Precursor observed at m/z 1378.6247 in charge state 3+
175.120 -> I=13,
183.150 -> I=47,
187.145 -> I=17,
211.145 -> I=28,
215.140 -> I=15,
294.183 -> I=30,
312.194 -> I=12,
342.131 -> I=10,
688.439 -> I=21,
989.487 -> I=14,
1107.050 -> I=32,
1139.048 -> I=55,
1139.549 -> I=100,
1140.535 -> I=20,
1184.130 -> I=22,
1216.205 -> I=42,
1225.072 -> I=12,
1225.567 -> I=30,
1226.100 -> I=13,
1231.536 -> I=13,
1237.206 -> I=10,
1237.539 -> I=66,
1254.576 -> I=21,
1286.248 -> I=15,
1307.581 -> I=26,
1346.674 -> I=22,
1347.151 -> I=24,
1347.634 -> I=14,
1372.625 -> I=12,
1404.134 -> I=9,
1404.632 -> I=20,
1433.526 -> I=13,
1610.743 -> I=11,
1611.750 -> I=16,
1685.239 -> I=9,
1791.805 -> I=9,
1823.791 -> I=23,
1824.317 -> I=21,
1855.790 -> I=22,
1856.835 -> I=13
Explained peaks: 175.120 (y_1 +R), 688.439 (y_6), 989.487 (y_16²⁺), 1139.048 (y_19²⁺ +PSD), 1225.072 (y_21²⁺ +GD), 1404.134 (y_24²⁺ +DQD), 215.140 (b_2 +LT), 312.194 (b_3 +P), 1823.791 (b_32²⁺), 1107.050 (y_19-CH4SO²⁺), 294.183 (b_3-H2O), 187.145 (a_2), 1372.625 (prec-H2O³⁺), 342.131 (internal PED), 1139.549 (y_19²⁺+i), 1225.567 (y_21²⁺+i), 1404.632 (y_24²⁺+i)
Best match: LTPLPEDNSM(ox)NVDQDGDPSDRM(ox)EVQEQEEDISSLIR
Certainty: good, 90%
Formula: C167H269N47O71S2; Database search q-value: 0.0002; Source protein: DNA-dependent protein kinase catalytic subunit (PRKDC, P78527); Residues: 3197-3232; Species: Homo sapiens; Observed mass: 4132.852 Da; Order not fixed by the main ion series: L1-T2, L4-V12, D13-D15, G16-D17, P18-D20, R21-D30, I31-S32, S33-I35

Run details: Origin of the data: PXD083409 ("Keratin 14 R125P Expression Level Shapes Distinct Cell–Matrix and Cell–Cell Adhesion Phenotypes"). Sample organism: Homo sapiens. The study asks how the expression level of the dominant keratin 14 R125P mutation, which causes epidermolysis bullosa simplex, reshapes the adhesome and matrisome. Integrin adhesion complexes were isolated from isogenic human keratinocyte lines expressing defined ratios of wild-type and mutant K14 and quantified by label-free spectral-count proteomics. Peptides were generated by digestion with trypsin. Note that the instrument was Q Exactive HF.